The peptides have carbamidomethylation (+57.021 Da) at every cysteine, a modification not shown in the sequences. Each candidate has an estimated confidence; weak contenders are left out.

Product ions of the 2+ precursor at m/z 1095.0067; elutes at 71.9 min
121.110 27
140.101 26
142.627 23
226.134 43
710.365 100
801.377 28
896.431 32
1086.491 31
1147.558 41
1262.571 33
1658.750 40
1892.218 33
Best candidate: SVENTGPLEDHNWPQYFR - 90%
Modifications: none | Elemental formula: C98H137N27O31 | Calculated mass: 2187.9974 Da | Precursor mass error: +0.7 ppm | Bond coverage: 6 of 17 | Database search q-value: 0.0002 | Protein: Meprin A subunit alpha (MEP1A, Q16819) | Protein's organism: Homo sapiens | Measured neutral mass: 2187.999 Da | Order taken from the database: S1-T5, P7-E9, H11-N12, P14-R18
What each peak is:
710.365	y5
801.377	y12^2
896.431	y6
1086.491	p-NH3^2
1147.558	y8
1262.571	y9
1658.750	y13

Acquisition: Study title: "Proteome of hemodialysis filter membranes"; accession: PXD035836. Sample from Homo sapiens. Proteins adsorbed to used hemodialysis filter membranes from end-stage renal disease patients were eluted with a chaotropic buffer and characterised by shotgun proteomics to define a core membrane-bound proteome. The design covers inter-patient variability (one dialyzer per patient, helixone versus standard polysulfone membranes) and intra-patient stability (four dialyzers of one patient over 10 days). Sample details: material: hemodialysis membrane eluate; clinical group: end stage renal disease; treatment: hemodialysis; extract: chaotropic buffer elution; time: day 9; method: Orbitrap Exploris 480 with FAIMS. The sample was digested using trypsin. Fragmentation used: HCD.